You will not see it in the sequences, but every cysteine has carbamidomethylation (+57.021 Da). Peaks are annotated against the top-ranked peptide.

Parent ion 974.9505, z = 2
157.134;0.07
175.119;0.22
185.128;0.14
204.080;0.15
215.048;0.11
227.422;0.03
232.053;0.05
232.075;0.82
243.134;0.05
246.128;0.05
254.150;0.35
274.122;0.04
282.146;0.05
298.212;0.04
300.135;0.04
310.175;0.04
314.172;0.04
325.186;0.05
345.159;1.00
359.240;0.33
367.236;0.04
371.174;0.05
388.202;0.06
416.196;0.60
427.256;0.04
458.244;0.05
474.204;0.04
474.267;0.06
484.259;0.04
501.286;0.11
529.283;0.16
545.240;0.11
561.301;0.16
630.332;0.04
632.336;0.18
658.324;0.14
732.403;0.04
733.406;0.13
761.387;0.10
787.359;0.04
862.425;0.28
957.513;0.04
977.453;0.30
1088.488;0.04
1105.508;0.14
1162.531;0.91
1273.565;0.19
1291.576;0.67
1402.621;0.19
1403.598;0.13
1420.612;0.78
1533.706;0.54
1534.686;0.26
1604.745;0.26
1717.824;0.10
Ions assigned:
mz,ion
175.119,y1 +R
359.240,y3 +AL
474.267,y4 +D
561.301,y5 +S
632.336,y6 +A
761.387,y7 +E
862.425,y8 +T
977.453,y9 +D
1105.508,y10 +Q
1162.531,y11 +G
1291.576,y12 +E
1420.612,y13 +E
1533.706,y14 +L
1604.745,y15 +A
1717.824,y16 +L
232.075,b2 +AC
345.159,b3 +L
416.196,b4 +A
529.283,b5 +L
658.324,b6 +E
787.359,b7 +E
1088.488,y10-17
1273.565,y12-18
1402.621,y13-18
1403.598,y13-17
204.080,a2
388.202,a4
501.286,a5
630.332,a6
157.134,int LA-28
185.128,int LA
243.134,int LE
246.128,int CL-28
274.122,int CL
298.212,int LAL
314.172,int ALE
427.256,int LALE
458.244,int CLAL
Match: ACLALEEGQDTEASDALR - secure
Mods: only the fixed ones
Elemental formula: C78H129N23O33S
Theoretical neutral mass: 1947.8844 Da
Intensity explained: 86%
Bonds covered: 15 of 17
Protein: Tetratricopeptide repeat protein (MXAN_0021, Q1DGB9)
Location: 154-171
Organism: Myxococcus xanthus

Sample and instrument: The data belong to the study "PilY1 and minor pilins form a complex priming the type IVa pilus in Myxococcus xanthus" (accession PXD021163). Species: Myxococcus xanthus DK 1622. Proteolysis was carried out with trypsin. Spectra were acquired on Q Exactive.